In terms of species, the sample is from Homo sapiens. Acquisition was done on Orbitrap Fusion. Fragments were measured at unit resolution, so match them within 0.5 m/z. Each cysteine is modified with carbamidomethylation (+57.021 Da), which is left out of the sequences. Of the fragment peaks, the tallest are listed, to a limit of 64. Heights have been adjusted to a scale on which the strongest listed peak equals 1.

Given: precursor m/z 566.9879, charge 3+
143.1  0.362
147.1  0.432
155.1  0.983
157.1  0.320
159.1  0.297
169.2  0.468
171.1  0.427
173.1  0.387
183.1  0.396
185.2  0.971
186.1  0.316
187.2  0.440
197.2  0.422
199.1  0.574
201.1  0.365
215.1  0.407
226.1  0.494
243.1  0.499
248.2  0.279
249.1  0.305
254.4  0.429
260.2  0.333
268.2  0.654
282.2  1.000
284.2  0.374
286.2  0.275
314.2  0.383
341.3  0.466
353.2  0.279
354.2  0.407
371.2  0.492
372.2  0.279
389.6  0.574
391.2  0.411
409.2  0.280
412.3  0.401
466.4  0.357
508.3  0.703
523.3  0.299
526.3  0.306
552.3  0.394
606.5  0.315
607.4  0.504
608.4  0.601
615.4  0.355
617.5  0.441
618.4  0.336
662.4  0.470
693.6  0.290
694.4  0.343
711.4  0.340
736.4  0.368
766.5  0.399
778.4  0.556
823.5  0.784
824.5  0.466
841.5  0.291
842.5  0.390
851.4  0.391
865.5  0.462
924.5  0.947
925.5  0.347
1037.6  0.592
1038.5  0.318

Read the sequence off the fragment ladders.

The precursor appears at m/z 566.9879 with charge 3+; its neutral mass is 1697.942 Da.

y ladder (C-terminus first), start = water + proton (19.018):
y? 185.2: +166.2 = an unresolved gap
y? 284.2: +99.0 = V
y? 371.2: +87.0 = S
y? 508.3: +137.1 = H
y? 607.4: +99.1 = V
y? 736.4: +129.0 = E
y? 823.5: +87.1 = S
y? 924.5: +101.0 = T
y? 1037.6: +113.1 = L/I
From the last y ion to the whole peptide (MH+): 661.3 = an unresolved gap

Reading from the N-terminal end, the b series starts at a proton (1.007):
b? 466.4: +465.4 = an unresolved gap
b? 662.4: +196.0 = possibly P + V

Combined: <465.4><196.0>LTSEVHSV<166.2>. These steps give only the mass of each gap. I and L are not distinguished.

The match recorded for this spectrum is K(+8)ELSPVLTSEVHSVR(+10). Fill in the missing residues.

465.4 Da is K(+8)ELS, whose residues add up to 465.268.
196.0 Da is PV, whose residues add up to 196.121.
166.2 Da is R(+10), whose residues add up to 166.109.
Whole peptide: calculated 1697.943 Da, measured 1697.942.

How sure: very strong
Peak labels:
y1	185.2
y2	284.2
y3	371.2
y4	508.3
y5	607.4
y6	736.4
y7	823.5
y7^2+	412.3
y8	924.5
y9	1037.6
y11^2+	617.5
b4	466.4
b5^2+	282.2
b6	662.4
y3-18	353.2
b2-18	248.2
y7 isotope	824.5
y8 isotope	925.5
y9 isotope	1038.5